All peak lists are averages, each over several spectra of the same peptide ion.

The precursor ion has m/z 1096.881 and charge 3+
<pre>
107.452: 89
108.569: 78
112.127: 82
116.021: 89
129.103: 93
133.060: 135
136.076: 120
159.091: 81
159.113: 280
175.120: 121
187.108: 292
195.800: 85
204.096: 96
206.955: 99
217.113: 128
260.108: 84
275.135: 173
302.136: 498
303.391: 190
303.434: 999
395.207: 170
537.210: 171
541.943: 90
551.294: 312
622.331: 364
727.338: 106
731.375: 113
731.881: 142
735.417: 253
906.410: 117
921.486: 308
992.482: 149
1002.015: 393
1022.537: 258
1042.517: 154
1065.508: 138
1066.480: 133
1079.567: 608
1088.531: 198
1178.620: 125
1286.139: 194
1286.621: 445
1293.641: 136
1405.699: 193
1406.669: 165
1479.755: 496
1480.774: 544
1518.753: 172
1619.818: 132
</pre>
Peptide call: EN[+0.9840]VALDFSYEQSRIRSVDVGTWIAGVGYR
Certainty: strong
Formula: C146H222N40O47 | Monoisotopic mass: 3287.6211 Da | Share of listed intensity explained: 44% | Backbone bonds with an ion: 11 of 28 | Protein: Outer membrane protein X (ompX, P0A917)
Annotation: 136.076 (imm(Y)), 159.091 (imm(W)), 175.120 (y1), 302.136 (int. SVD), 395.207 (y3), 551.294 (y5), 622.331 (y6), 731.375 (y14-H2O^2), 731.881 (y14-NH3^2), 735.417 (y7), 921.486 (y8), 1022.537 (y9), 1079.567 (y10), 1178.620 (y11), 1293.641 (y12), 1479.755 (y14), 1480.774 (y14 iso1)

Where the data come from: The sample derives from Escherichia coli. The method of fragmentation was HCD.